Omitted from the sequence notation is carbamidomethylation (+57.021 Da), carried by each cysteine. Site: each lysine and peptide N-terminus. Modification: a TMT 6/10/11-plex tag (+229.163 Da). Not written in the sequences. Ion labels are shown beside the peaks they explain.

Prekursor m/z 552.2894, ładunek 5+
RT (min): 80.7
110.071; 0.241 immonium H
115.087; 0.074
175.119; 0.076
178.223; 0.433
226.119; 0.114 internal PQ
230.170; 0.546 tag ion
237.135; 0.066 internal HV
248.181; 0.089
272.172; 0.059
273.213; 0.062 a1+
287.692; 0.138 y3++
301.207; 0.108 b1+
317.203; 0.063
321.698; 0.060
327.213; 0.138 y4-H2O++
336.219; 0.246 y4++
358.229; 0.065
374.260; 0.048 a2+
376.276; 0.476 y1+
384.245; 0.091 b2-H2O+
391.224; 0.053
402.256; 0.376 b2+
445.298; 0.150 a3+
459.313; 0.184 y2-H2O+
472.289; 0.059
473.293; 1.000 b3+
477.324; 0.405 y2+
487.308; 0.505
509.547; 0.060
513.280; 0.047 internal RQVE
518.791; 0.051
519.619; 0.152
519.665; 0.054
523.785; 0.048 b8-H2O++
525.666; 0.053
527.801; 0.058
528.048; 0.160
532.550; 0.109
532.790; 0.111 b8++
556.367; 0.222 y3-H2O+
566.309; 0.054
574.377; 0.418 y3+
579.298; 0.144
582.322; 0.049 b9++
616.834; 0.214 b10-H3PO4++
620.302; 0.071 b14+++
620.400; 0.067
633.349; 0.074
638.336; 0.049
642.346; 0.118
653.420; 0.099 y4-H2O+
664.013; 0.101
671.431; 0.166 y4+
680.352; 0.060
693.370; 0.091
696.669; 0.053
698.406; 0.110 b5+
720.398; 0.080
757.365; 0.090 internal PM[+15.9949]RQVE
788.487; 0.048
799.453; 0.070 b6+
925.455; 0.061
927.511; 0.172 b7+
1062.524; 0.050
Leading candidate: ATAPQTQHVS[+79.9663]PM[+15.9949]RQVEPPTK (confident, 99%)
Modified residues: phosphorylation on S10 and oxidation on M12
Chemical formula: C110[13C]8H196N31[15N]2O38PS
Monoisotopic mass: 2756.4086 Da
Matched intensity: 66%
Bond coverage: 13 of 19
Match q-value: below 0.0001
Taxon: Mus musculus
Observed mass: 2756.411 Da

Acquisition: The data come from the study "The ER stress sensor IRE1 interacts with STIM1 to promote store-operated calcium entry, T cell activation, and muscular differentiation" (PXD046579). Taxonomy: Mus musculus. The digest was prepared with trypsin. These are HCD spectra acquired on Orbitrap Fusion Lumos.